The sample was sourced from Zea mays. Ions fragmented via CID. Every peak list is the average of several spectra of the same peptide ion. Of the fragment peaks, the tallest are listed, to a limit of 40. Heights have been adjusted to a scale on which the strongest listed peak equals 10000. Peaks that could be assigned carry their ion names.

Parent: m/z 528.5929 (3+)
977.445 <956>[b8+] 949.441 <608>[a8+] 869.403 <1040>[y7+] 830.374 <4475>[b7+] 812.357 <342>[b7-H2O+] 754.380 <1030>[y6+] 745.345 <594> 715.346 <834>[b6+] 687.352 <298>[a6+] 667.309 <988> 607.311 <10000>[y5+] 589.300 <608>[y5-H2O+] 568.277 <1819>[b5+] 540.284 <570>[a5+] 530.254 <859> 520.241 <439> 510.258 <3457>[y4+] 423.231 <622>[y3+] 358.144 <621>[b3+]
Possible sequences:
* YHGPLFDFPSFTR: high, 99%
Molecular formula: C77H102N18O19; Monoisotopic mass: 1582.7569 Da; Matched intensity: 90%; Stretches of unproven order: Y1-G3, P4-L5, F11-R13